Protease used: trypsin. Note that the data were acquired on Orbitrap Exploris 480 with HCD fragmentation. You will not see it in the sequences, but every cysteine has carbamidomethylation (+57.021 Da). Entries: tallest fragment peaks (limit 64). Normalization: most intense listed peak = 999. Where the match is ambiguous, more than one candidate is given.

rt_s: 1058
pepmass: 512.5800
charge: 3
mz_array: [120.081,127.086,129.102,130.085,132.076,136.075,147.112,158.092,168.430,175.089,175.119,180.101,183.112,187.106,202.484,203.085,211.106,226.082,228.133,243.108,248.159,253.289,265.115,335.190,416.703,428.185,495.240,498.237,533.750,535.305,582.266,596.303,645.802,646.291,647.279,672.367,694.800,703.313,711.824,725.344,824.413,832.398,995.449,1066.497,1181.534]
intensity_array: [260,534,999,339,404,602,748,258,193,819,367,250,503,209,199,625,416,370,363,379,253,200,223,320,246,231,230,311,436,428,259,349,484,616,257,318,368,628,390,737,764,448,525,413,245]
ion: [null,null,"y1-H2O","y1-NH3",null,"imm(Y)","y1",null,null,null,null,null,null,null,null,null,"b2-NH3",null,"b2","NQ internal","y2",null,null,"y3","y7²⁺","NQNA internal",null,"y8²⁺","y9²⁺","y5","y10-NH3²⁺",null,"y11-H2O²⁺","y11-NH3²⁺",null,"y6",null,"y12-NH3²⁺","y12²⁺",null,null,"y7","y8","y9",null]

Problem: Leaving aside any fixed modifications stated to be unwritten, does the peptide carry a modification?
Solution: No, none to report.

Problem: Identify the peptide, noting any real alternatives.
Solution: INQNAYCHSLSTK
Conf.: 99%

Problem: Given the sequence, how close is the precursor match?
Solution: Using the theoretical m/z of 512.5806, one obtains an error of -1.1 ppm.